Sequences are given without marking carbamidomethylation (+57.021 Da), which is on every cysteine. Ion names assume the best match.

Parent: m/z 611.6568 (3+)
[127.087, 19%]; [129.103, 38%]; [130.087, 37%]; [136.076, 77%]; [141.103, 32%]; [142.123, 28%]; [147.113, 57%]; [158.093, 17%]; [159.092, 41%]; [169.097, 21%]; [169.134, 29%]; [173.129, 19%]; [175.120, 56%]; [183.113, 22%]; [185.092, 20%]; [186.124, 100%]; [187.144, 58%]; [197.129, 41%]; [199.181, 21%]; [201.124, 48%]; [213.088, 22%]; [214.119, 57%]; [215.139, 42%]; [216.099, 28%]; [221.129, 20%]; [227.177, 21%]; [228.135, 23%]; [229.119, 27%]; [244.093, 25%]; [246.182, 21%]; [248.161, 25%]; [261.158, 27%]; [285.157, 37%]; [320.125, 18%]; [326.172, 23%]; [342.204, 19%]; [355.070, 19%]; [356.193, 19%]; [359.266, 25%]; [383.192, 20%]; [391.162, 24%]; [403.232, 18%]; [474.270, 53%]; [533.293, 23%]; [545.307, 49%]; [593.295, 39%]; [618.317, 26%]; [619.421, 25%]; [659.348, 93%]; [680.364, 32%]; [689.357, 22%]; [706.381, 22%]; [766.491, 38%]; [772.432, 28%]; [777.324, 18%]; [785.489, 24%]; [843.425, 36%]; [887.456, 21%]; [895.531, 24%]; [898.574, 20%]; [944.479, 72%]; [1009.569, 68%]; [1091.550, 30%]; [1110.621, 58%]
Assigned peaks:
y1 175.120
y3 403.232
y4 474.270
y5 545.307
y6 659.348
y7 772.432
y8 887.456
y9 944.479
y10 1091.550
b2 214.119
b3 285.157
b4 356.193
y1-NH3 158.093
a2 186.124
internal FGD 320.125
Candidate: NVAALTATFGDLNAAVER
Conf.: confident, 99%
Runners-up: none
PTMs: none
Elemental formula: C79H129N23O27
Calculated monoisotopic mass: 1831.9428 Da
Share of listed intensity explained: 31%
Neutral mass: 1831.949 Da
Order not shown by the fragments: N1-V2, L5-T8, V16-E17

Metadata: Enzymatic digestion was performed using trypsin. Fragmentation by HCD.